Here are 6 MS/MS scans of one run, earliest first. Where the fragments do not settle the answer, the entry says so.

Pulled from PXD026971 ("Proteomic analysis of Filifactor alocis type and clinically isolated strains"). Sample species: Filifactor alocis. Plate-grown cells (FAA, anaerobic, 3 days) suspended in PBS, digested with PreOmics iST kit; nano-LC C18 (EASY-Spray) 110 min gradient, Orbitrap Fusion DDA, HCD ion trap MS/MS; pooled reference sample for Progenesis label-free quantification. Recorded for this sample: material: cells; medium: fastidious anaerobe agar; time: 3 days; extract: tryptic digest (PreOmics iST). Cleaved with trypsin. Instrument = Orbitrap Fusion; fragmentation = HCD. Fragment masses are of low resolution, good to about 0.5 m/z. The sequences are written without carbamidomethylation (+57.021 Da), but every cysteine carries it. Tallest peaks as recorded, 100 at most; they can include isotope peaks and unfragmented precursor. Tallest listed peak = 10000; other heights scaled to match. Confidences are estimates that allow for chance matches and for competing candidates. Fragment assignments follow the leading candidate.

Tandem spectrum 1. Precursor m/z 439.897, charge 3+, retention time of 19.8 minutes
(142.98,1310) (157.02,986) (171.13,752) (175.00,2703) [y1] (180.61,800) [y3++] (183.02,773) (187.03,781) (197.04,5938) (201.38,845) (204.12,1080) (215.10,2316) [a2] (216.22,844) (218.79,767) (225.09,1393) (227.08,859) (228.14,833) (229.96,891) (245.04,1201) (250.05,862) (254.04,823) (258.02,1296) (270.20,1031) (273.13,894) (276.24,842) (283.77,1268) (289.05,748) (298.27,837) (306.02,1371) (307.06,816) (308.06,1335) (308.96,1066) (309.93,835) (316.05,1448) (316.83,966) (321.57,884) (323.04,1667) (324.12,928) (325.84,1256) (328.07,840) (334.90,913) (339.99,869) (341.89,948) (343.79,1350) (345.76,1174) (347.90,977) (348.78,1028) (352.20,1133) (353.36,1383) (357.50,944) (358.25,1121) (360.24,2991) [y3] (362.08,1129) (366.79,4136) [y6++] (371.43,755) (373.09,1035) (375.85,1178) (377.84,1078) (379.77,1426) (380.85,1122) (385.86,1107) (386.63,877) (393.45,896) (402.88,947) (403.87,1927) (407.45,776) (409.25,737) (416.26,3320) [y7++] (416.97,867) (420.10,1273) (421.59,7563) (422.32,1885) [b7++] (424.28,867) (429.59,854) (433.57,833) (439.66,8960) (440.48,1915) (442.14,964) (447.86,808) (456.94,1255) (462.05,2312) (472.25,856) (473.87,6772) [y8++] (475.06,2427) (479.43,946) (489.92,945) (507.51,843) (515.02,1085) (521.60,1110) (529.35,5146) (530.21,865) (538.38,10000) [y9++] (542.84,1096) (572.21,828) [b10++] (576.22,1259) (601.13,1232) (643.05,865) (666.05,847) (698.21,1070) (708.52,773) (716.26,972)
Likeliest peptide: EIEDVTRDGKR - 95%
Monoisotopic mass: 1316.6684 Da; Cleavages seen: 7 of 10

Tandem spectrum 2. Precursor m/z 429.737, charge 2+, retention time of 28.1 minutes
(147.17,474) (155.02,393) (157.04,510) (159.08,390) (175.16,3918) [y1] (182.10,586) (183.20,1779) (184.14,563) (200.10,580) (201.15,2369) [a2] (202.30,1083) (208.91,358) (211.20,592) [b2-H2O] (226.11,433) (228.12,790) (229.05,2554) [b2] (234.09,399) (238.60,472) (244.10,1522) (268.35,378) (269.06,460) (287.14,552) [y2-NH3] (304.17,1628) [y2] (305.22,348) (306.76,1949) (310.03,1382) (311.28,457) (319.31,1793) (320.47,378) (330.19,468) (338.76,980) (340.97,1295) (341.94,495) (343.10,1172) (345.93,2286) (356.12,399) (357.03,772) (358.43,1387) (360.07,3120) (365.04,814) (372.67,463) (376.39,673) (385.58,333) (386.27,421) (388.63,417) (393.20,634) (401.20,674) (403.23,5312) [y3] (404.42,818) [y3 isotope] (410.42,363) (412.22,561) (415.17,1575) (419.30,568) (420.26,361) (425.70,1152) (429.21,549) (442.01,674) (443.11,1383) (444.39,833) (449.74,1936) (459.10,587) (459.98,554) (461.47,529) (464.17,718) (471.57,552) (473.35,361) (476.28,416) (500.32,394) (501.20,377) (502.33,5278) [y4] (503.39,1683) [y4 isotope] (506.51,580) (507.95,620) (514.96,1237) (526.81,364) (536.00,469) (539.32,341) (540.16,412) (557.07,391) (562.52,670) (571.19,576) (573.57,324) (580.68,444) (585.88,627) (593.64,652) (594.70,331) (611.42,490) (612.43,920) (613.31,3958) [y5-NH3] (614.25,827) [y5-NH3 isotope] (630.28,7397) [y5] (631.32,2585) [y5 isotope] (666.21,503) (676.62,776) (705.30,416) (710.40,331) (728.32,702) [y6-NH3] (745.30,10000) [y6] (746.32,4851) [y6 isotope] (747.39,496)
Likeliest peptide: IDQVVER - 95%
Monoisotopic mass: 857.4607 Da; Cleavages seen: 6 of 6

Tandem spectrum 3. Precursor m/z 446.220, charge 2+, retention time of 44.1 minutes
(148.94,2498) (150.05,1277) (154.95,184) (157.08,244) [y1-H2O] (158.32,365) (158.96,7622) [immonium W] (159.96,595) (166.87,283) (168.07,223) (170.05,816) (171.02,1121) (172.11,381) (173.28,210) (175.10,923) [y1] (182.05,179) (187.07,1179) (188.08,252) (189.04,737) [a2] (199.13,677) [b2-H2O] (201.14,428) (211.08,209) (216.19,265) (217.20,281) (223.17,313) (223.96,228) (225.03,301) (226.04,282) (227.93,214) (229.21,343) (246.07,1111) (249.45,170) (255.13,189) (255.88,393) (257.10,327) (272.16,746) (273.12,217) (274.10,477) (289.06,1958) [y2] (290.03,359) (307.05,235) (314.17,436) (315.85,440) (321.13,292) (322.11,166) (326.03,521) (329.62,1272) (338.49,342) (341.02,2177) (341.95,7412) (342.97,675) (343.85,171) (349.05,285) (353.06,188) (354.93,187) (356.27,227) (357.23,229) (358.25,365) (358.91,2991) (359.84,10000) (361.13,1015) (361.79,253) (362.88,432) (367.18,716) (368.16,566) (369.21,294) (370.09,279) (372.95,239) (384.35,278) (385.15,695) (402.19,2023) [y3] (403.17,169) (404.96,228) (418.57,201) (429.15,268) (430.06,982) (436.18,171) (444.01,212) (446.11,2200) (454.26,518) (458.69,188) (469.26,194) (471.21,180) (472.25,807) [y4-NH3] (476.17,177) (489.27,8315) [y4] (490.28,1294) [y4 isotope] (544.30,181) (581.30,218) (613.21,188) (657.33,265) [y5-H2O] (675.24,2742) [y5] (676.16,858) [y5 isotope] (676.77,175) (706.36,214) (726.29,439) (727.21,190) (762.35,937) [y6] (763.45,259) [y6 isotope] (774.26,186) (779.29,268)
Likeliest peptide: ESWSLNR - 98%
Monoisotopic mass: 890.4246 Da; Cleavages seen: 6 of 6

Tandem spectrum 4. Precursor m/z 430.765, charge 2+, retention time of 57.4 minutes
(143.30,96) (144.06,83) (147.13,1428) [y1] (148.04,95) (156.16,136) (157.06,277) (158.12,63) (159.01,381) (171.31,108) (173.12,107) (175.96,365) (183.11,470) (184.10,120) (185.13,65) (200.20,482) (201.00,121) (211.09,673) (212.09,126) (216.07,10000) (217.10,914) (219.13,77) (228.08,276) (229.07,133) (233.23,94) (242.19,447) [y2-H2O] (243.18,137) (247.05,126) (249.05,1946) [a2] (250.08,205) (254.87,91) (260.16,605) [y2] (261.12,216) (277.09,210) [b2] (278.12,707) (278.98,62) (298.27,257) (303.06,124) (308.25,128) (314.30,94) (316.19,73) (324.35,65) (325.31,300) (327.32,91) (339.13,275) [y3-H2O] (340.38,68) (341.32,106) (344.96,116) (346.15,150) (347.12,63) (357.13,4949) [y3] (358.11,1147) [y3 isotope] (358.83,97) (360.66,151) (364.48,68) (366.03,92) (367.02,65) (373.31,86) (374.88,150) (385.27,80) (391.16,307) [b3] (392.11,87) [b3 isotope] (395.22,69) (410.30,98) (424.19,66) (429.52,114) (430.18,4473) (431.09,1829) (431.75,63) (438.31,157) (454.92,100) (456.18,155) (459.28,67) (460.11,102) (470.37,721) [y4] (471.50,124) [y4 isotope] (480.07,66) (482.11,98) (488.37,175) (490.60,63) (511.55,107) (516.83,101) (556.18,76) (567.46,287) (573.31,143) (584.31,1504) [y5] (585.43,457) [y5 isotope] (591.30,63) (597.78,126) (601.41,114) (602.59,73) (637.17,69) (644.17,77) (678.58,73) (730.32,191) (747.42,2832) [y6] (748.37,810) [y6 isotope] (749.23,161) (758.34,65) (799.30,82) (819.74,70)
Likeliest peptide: IYNLPLK - 95%
Monoisotopic mass: 859.5167 Da; Cleavages seen: 6 of 6

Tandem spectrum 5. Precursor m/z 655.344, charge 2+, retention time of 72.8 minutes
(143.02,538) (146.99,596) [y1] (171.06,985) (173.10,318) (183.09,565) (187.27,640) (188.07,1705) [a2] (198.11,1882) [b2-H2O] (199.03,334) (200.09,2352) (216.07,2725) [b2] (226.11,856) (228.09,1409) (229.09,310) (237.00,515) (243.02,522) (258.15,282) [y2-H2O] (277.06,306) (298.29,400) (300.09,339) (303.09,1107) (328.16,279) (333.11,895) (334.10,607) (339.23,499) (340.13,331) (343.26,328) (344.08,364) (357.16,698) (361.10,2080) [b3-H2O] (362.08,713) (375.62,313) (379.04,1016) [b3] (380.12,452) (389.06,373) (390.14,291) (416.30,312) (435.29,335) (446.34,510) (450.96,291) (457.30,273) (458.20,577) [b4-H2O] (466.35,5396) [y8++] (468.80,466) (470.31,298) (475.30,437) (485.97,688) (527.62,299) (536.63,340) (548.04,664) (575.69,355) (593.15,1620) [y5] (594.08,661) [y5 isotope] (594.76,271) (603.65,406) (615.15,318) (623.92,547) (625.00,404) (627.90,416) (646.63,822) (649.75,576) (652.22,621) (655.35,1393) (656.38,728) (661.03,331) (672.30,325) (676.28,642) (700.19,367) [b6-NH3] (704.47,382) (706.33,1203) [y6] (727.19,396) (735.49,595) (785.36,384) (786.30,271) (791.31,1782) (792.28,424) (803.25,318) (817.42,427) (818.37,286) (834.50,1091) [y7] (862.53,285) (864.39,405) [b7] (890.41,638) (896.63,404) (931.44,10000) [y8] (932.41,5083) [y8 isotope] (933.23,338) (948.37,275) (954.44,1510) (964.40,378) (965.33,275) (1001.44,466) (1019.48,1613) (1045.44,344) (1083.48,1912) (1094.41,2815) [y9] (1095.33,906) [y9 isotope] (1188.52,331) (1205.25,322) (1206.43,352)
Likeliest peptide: NTYPQLFGLEK - 99%
Monoisotopic mass: 1308.6714 Da; Cleavages seen: 7 of 10

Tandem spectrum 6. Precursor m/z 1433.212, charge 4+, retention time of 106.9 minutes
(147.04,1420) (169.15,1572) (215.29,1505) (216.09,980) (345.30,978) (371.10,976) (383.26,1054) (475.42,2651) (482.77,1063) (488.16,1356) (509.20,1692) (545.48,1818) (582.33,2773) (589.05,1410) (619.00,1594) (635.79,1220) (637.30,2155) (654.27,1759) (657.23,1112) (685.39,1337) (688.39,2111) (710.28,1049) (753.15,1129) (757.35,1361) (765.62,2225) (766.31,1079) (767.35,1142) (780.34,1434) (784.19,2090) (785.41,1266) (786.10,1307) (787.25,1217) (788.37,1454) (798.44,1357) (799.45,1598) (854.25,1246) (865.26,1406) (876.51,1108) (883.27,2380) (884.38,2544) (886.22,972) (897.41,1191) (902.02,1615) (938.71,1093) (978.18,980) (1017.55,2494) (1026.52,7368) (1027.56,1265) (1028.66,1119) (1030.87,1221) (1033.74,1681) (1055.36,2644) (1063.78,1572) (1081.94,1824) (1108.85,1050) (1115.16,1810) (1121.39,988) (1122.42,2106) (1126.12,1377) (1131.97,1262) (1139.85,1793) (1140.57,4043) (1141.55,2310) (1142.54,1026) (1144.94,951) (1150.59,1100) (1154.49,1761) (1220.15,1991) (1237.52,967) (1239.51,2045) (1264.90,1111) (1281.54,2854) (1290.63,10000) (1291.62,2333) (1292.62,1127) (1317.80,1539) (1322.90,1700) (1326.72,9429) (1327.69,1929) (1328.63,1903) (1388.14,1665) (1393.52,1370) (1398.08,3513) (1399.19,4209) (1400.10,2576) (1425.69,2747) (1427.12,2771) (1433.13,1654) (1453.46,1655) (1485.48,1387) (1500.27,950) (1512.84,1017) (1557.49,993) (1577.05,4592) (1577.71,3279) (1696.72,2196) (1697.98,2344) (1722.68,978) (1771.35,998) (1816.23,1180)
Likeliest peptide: unidentified